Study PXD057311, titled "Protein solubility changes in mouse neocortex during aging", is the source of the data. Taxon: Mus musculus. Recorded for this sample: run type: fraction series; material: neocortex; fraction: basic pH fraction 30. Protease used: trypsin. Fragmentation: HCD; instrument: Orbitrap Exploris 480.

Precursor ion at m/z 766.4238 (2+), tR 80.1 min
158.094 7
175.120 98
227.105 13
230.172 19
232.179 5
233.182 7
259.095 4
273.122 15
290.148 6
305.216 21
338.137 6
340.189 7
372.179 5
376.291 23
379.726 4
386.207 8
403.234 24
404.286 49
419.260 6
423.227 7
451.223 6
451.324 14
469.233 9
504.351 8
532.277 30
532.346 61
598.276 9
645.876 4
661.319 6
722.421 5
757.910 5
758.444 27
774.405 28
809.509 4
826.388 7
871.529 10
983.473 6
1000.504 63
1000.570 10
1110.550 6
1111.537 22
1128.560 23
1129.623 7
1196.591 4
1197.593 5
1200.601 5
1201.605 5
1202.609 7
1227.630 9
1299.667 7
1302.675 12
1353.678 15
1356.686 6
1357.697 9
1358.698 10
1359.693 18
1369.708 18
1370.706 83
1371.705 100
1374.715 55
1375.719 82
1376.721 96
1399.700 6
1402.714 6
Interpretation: [TMTpro]-VQPEIEELDR
Match confidence: confident, 99%
Modified residues: a TMTpro tag on the N-terminus
Elemental formula: C60[13C]7H111N15[15N]2O23
Theoretical neutral mass: 1530.8214 Da
Error: +7.6 ppm
Matched intensity: 48%
Bond coverage: 8 of 9
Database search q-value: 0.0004
Protein match: Synaptotagmin-5 (Syt5, Q9R0N5)
Residues: 85-94
Protein's organism: Mus musculus
Residues the ladder does not order: P3-E4
Fragment assignments: 175.12 (y1 +R); 290.15 (y2 +D); 403.23 (y3 +L); 532.28 (y4 +E); 661.32 (y5 +E); 774.41 (y6 +I); 1000.50 (y8 +PE); 1128.56 (y9 +Q); 404.29 (b1 +[TMTpro]-V); 532.35 (b2 +Q); 758.44 (b4 +PE); 871.53 (b5 +I); 1000.57 (b6 +E); 1129.62 (b7 +E); 158.09 (y1-NH3); 273.12 (y2-NH3); 386.21 (y3-NH3); 983.47 (y8-NH3); 1110.55 (y9-H2O); 1111.54 (y9-NH3); 376.29 (a1); 504.35 (a2); 757.91 (precursor-NH3++); 227.11 (internal PE); 259.10 (internal EE); 340.19 (internal PEI); 372.18 (internal EIE); 469.23 (internal PEIE); 598.28 (internal PEIEE); 305.22 (intact tag)